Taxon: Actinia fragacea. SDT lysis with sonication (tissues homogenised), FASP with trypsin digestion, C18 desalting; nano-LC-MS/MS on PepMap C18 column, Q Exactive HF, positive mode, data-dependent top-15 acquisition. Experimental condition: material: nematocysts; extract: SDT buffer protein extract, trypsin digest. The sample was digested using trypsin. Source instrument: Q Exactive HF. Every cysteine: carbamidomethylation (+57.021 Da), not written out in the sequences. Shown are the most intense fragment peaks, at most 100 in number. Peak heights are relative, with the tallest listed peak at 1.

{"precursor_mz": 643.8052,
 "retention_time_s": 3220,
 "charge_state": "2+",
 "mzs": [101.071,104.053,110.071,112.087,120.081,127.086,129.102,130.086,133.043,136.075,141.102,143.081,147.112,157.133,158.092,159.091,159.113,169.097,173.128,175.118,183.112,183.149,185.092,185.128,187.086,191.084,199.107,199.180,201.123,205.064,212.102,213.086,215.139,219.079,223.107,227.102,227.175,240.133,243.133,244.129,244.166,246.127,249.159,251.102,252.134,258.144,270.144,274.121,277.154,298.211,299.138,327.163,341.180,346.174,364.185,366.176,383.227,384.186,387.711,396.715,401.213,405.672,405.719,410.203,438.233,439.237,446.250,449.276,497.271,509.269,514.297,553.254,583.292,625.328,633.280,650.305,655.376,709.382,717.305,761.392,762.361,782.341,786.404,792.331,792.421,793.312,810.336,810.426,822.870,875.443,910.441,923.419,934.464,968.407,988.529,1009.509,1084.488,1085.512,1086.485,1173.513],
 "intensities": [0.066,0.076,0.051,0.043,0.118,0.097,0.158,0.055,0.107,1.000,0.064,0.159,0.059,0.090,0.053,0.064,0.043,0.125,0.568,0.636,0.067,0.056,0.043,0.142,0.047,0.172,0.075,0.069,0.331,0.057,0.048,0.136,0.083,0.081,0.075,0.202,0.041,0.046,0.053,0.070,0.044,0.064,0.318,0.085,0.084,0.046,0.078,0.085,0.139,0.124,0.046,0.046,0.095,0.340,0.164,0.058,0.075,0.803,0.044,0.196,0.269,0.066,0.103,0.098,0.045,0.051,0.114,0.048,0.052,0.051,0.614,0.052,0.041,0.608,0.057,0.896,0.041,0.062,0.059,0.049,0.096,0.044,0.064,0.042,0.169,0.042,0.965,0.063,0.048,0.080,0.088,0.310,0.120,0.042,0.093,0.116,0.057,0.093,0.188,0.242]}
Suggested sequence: ISYICPFACR - 99%
Modified residues: only the fixed ones
Monoisotopic mass: 1285.5947 Da
Matched intensity: 47%
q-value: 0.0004
Neutral mass: 1285.596 Da
Labelled peaks: 136.075 -> immonium Y; 810.336 -> y6; 650.305 -> y5; 175.118 -> y1; 173.128 -> a2; 346.174 -> b3-H2O; 201.123 -> b2; 249.159 -> int. YI-CO; 923.419 -> y7; 1173.513 -> y9; 1086.485 -> y8; 364.185 -> b3; 277.154 -> int. YI; 120.081 -> immonium F; 133.043 -> immonium C(cam); 251.102 -> int. SY; 274.121 -> int. IC; 223.107 -> int. SY-CO; 183.112 -> b2-H2O; 405.672 -> y6²⁺; 246.127 -> int. IC-CO; 633.280 -> y5-NH3; 158.092 -> y1-NH3; 553.254 -> y4; 112.087 -> immonium R-NH3; 793.312 -> y6-NH3